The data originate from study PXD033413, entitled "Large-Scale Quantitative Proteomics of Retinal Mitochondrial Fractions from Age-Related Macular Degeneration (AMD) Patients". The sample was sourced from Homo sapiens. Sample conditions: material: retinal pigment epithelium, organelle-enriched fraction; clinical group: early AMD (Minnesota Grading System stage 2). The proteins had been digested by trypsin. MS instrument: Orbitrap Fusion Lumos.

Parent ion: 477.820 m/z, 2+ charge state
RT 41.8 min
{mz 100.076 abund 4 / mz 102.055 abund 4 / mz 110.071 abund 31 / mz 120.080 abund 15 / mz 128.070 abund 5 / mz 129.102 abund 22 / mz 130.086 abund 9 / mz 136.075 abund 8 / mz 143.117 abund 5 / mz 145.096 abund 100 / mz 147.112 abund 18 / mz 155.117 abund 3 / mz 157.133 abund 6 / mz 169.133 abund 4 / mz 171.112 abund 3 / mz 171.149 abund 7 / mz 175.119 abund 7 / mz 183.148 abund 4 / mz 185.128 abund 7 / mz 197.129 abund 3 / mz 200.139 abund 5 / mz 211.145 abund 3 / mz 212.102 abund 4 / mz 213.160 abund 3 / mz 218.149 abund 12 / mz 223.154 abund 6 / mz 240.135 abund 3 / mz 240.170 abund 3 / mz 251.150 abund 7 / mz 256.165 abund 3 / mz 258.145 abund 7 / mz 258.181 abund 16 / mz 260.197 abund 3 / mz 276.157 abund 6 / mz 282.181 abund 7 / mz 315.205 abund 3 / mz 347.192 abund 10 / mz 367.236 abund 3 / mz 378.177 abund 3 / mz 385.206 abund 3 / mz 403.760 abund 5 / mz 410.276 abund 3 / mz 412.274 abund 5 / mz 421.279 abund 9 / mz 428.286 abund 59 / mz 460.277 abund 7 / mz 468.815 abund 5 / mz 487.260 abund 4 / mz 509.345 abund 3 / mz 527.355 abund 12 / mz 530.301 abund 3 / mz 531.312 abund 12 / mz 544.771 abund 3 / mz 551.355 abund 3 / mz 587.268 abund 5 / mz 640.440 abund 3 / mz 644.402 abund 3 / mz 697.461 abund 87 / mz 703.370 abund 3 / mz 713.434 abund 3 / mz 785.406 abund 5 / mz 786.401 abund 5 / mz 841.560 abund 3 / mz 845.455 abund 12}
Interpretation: LSKVAPVLK
ID confidence: tentative, 45%
Could also be: LSKVAPVIK [tentative, 45%]
Leucine and isoleucine cannot be told apart here.
Measured neutral mass: 953.625 Da
Annotated peaks (first sequence):
{mz 100.076 abund 4 "?" / mz 102.055 abund 4 "?" / mz 110.071 abund 31 "?" / mz 120.080 abund 15 "?" / mz 128.070 abund 5 "?" / mz 129.102 abund 22 "y1-H2O" / mz 130.086 abund 9 "y1-NH3" / mz 136.075 abund 8 "?" / mz 143.117 abund 5 "?" / mz 145.096 abund 100 "?" / mz 147.112 abund 18 "y1" / mz 155.117 abund 3 "?" / mz 157.133 abund 6 "?" / mz 169.133 abund 4 "?" / mz 171.112 abund 3 "?" / mz 171.149 abund 7 "?" / mz 175.119 abund 7 "?" / mz 183.148 abund 4 "?" / mz 185.128 abund 7 "?" / mz 197.129 abund 3 "?" / mz 200.139 abund 5 "?" / mz 211.145 abund 3 "?" / mz 212.102 abund 4 "?" / mz 213.160 abund 3 "?" / mz 218.149 abund 12 "?" / mz 223.154 abund 6 "?" / mz 240.135 abund 3 "?" / mz 240.170 abund 3 "?" / mz 251.150 abund 7 "?" / mz 256.165 abund 3 "?" / mz 258.145 abund 7 "?" / mz 258.181 abund 16 "?" / mz 260.197 abund 3 "y2" / mz 276.157 abund 6 "?" / mz 282.181 abund 7 "?" / mz 315.205 abund 3 "?" / mz 347.192 abund 10 "?" / mz 367.236 abund 3 "?" / mz 378.177 abund 3 "?" / mz 385.206 abund 3 "?" / mz 403.760 abund 5 "?" / mz 410.276 abund 3 "b4-H2O" / mz 412.274 abund 5 "y8-H2O 2+" / mz 421.279 abund 9 "y8 2+" / mz 428.286 abund 59 "b4" / mz 460.277 abund 7 "?" / mz 468.815 abund 5 "p-H2O 2+" / mz 487.260 abund 4 "?" / mz 509.345 abund 3 "?" / mz 527.355 abund 12 "y5" / mz 530.301 abund 3 "?" / mz 531.312 abund 12 "?" / mz 544.771 abund 3 "?" / mz 551.355 abund 3 "?" / mz 587.268 abund 5 "?" / mz 640.440 abund 3 "?" / mz 644.402 abund 3 "?" / mz 697.461 abund 87 "?" / mz 703.370 abund 3 "?" / mz 713.434 abund 3 "?" / mz 785.406 abund 5 "?" / mz 786.401 abund 5 "?" / mz 841.560 abund 3 "y8" / mz 845.455 abund 12 "?"}
Likely interfering peptide: VVKEEEAIALAEK (3+, m/z 476.94): 276.157 y2, 347.192 y3, 460.277 y4, 531.312 y5, 644.402 y6, 785.406 b7